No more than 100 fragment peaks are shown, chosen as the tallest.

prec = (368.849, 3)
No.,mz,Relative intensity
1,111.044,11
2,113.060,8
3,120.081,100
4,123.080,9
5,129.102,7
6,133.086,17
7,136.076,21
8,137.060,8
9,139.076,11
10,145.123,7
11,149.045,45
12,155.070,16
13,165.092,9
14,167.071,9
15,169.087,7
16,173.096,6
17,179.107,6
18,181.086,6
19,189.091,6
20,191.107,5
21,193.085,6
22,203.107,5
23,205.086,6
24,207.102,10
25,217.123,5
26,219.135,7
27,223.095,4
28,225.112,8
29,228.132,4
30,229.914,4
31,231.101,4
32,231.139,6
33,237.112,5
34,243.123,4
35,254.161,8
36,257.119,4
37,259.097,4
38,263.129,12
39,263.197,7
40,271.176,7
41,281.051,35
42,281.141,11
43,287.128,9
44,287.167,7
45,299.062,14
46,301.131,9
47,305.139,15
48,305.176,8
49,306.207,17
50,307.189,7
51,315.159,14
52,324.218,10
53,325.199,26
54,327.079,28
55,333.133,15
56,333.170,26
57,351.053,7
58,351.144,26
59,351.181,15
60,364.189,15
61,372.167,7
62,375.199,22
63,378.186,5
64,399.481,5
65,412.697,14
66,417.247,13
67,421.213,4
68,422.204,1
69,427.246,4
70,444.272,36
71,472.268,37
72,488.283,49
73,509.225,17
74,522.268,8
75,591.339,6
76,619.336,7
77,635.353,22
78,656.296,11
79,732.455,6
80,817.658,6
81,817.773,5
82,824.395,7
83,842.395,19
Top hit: YHAHFVSML - highly likely, 95%
PTMs: none | Theoretical neutral mass: 1103.5222 Da | Cleavages seen: 6 of 8 | Organism: Homo sapiens | Precursor neutral mass: 1103.525 Da | Order not fixed by the main ion series: Y1-H2, M8-L9
Fragment matches:
ion	m/z
immonium F	120.081
immonium Y	136.076
b(2)	301.131
b(3)	372.167
b(6) 2+	378.186
b(7)-H2O 2+	412.697
b(4)	509.225
b(5)	656.296
b(7)	842.395
Probable second peptide in the scan: RPAFFAERL, 3+, precursor 369.54. Ions: b(2) 254.161, b(3) 325.199, y(3) 417.247, b(4) 472.268, y(4) 488.283, b(5) 619.336, y(5) 635.353

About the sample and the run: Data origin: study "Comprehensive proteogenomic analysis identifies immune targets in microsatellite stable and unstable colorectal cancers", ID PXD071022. The biological material was derived from Homo sapiens. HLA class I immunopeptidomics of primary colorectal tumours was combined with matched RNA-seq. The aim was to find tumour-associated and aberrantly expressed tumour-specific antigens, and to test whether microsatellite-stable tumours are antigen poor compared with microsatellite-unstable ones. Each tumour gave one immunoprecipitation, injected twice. Recorded for this sample: material: primary tumor tissue (colon); clinical group: colorectal adenocarcinoma; extract: HLA class I peptides (W6/32 immunoprecipitation). Sample preparation did not include digestion with a protease. The measurements were made on Orbitrap Ascend.